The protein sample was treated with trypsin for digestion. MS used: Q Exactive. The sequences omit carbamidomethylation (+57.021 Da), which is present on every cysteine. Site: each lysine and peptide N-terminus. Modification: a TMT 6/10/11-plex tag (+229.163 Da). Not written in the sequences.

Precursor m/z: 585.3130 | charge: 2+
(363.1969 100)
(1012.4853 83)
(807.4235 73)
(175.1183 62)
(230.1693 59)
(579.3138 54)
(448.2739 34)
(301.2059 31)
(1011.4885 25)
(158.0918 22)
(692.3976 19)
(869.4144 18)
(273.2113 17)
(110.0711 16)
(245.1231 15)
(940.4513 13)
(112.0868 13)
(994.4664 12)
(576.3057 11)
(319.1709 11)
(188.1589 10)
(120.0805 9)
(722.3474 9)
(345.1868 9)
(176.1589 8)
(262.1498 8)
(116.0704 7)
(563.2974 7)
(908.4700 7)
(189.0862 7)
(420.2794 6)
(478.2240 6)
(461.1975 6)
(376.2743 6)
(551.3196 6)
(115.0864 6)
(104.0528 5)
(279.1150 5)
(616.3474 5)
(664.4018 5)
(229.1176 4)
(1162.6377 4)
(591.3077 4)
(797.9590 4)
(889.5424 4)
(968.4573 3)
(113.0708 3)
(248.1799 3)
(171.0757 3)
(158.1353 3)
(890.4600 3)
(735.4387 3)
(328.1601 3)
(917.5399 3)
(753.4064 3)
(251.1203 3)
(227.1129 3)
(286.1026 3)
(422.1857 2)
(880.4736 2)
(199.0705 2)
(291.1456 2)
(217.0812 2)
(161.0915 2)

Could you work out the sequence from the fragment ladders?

In neutral form, the 2+ precursor at m/z 585.3130 has a mass of 1168.611 Da.

y series, C-terminal end first, starting from the mass of water plus a proton (19.018):
y1 175.1183: +156.1005 = R
y2 262.1498: +87.0315 = S
y3 363.1969: +101.0471 = T
y4 478.2240: +115.0271 = D
y5 591.3077: +113.0837 = L/I
y6 722.3474: +131.0397 = M
y7 869.4144: +147.0670 = F
The whole peptide (MH+) lies 300.20 above the last y ion, matching A with the terminal +229.16

From a start of one proton (1.007), the b ions read from the N-terminal end:
b1 301.2059: +300.1986 = A with the terminal +229.16
b2 448.2739: +147.0680 = F
b3 579.3138: +131.0399 = M
b4 692.3976: +113.0838 = L/I
b5 807.4235: +115.0259 = D
b6 908.4700: +101.0465 = T
Delta (MH+ - H2O - last b): 243.14 = a gap (could be R + S, in either order)

Record: peptide AFMIDTSR, matched; mass 1168.611 Da, calculated. The steps do not tell L from I, so the letters chosen there are not shown by the ladders.

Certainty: 99%
Peak assignments:
363.1969,y3
807.4235,b5
175.1183,y1
230.1693,intact tag
579.3138,b3
448.2739,b2
301.2059,b1
158.0918,y1-17
692.3976,b4
869.4144,y7
273.2113,a1
245.1231,y2-17
112.0868,imm(R-17)
576.3057,prec-18^2+
120.0805,imm(F)
722.3474,y6
345.1868,y3-18
262.1498,y2
908.4700,b6
189.0862,TS internal
420.2794,a2
478.2240,y4
461.1975,y4-17
551.3196,a3
104.0528,imm(M)
279.1150,FM internal
664.4018,a4
229.1176,ID internal
591.3077,y5
171.0757,TS-18 internal
890.4600,b6-18
251.1203,FM-28 internal
880.4736,a6
199.0705,DT-18 internal
217.0812,DT internal
161.0915,TS-28 internal